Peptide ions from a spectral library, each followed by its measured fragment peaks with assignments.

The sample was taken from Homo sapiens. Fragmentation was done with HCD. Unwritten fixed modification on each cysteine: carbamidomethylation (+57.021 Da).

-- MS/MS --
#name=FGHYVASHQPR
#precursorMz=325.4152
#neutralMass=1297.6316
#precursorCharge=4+
Peak m/z,INTENSITY,label
120.081,100.0,Imm-F
272.172,40.1,y(2)
110.072,36.0,Imm-H
195.088,35.5,GH internal
136.076,24.6,Imm-Y
400.232,22.3,y(3)
235.144,20.5,YV-CO internal
175.119,18.3,y(1)
695.358,15.4,y(6)
178.061,12.2,
167.093,10.7,GH-CO internal
537.289,8.9,y(4)
358.151,8.1,GHY internal
263.139,7.8,YV internal
342.156,7.8,b(3)
383.205,7.0,y(3)-NH3
479.249,6.6,y(8)^2
624.321,6.6,y(5)
269.149,6.3,y(4)^2
348.184,5.6,y(6)^2
382.221,5.5,y(3)-H2O
615.290,5.5,
384.528,5.3,y(10)^3
122.072,5.0,
448.254,4.6,
239.149,4.1,
225.098,4.0,SH internal
150.066,4.0,
191.614,3.8,
288.651,3.7,y(10)^4
253.954,3.6,
265.955,3.5,
372.850,3.5,
173.129,3.3,
397.719,3.2,y(7)^2
129.102,3.0,
254.162,2.9,y(2)-H2O
226.980,2.9,
235.049,2.9,
312.665,2.9,y(5)^2
457.223,2.6,GHYV internal
505.220,2.5,b(4)
597.275,2.5,
307.965,2.5,
266.125,2.4,HQ internal
528.260,2.2,
301.130,2.2,HY internal
396.203,2.2,
535.282,2.1,
429.223,2.1,
477.223,2.1,a(4)
227.939,1.4,
158.092,1.4,y(1)-NH3
424.195,1.4,ASHQ internal
251.939,1.3,
255.145,1.3,y(2)-NH3
278.125,1.3,
283.965,1.2,
686.334,1.2,
143.118,1.2,
363.181,1.2,HQP internal
678.337,1.2,y(6)-NH3
470.737,1.1,y(8)-NH3^2
763.372,1.1,
Confidence in the match: confident